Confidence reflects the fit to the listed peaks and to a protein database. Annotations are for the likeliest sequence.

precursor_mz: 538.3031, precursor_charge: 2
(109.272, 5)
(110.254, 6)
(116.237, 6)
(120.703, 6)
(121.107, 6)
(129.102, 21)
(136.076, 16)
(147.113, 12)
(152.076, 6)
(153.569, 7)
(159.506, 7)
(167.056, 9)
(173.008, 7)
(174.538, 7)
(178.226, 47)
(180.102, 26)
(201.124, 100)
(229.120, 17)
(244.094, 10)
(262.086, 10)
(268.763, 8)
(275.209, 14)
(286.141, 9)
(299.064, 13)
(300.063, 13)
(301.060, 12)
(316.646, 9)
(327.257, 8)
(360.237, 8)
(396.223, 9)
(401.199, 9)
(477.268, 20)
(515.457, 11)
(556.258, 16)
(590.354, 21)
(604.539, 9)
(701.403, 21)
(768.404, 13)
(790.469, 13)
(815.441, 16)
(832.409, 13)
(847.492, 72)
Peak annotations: 129.10 y1-H2O+ | 147.11 y1+ | 201.12 a2+ | 229.12 b2+ | 275.21 y2+ | 286.14 b3+ | 477.27 y4+ | 590.35 y5+ | 790.47 y7+ | 847.49 y8+
First choice: DIGSLLSDKK (very strong)
PTMs: none
Formula: C46H82N12O17
Intensity explained: 45%
Cleavages seen: 6 of 9
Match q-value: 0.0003
Protein match: AP2 domain transcription factor, putative (PBANKA_0909600, A0A509APM3)
Residues: 595-604
Organism: Plasmodium berghei
Observed mass: 1074.592 Da
Order taken from the database: D1-I2, S4-L5, S7-D8

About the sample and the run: The sample derives from Plasmodium berghei ANKA. Experimental condition: strain: ANKA. The proteins underwent trypsin digestion. Data were collected on Orbitrap Fusion Lumos.